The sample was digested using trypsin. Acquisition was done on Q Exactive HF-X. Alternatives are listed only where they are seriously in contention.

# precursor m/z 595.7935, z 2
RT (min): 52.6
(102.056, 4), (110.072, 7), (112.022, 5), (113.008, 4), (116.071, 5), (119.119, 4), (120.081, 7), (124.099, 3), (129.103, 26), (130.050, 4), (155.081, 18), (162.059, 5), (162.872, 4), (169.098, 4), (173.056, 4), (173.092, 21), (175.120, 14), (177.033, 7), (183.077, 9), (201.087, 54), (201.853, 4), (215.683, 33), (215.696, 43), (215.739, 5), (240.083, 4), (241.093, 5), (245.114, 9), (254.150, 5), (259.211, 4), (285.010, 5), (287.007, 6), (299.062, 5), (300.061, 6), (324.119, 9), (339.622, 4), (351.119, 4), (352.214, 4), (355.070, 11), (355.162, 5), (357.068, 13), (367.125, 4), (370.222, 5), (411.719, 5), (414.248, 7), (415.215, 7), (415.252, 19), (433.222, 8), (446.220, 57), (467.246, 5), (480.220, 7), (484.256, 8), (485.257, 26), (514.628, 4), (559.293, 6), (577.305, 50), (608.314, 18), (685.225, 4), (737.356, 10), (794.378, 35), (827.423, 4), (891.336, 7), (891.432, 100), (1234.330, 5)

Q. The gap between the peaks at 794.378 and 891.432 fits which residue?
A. The gap comes to 97.054. The residue that fits is proline (P), residue mass 97.053.

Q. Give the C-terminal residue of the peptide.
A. R (arginine).

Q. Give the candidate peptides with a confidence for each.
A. EAVPGEGFQTR
Confidence: 0.99

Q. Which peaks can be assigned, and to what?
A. 891.432 [y8], 446.220 [y8²⁺], 201.087 [b2], 794.378 [y7], 173.092 [a2], 608.314 [y5], 155.081 [internal PG], 175.120 [y1], 737.356 [y6], 183.077 [b2-H2O], 120.081 [imm. F], 254.150 [internal VPG], 102.056 [a1]

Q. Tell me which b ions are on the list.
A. b2.